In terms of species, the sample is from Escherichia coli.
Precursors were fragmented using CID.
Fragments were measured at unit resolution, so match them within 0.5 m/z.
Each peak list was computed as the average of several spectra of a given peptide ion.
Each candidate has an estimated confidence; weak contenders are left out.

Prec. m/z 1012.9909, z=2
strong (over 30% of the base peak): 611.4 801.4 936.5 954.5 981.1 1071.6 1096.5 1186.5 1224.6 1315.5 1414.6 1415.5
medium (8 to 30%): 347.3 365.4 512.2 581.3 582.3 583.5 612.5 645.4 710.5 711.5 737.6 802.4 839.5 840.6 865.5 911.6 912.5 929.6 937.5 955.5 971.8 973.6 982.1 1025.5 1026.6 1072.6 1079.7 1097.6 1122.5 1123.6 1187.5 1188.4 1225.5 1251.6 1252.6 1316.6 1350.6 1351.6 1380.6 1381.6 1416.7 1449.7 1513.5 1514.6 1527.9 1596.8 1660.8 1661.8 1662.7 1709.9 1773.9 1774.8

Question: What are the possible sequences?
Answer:
#1 HNLFVVEDAAQGVM(ox)STYK	high

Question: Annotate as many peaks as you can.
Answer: y5 = 645.4, y7 = 801.4, y8 = 929.6, y10 = 1071.6, y11 = 1186.5, y12 = 1315.5, y13 = 1414.6, y14 = 1513.5, y15 = 1660.8, y16 = 1773.9, b3 = 365.4, b4 = 512.2, b5 = 611.4, b6 = 710.5, b7 = 839.5, b8 = 954.5, b9 = 1025.5, b10 = 1096.5, b11 = 1224.6, b13 = 1380.6, b14 = 1527.9, y8-17 = 912.5, b3-18 = 347.3, b8-18 = 936.5, b15-18 = 1596.8, b5 iso1 = 612.5, y7 iso1 = 802.4, b7 iso1 = 840.6, b8 iso1 = 955.5, b9 iso1 = 1026.6, y10 iso1 = 1072.6, b10 iso1 = 1097.6, y11 iso1 = 1187.5, b11 iso1 = 1225.5, y12 iso1 = 1316.6, b13 iso1 = 1381.6, y13 iso1 = 1415.5, y15 iso1 = 1661.8

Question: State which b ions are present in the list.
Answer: b3, b4, b5, b6, b7, b8, b9, b10, b11, b13 and b14.

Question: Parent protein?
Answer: dTDP-4-amino-4,6-dideoxygalactose transaminase (wecE, P27833), residues 145 to 162.

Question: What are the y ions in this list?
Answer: y5, y7, y8, y10, y11, y12, y13, y14, y15 and y16.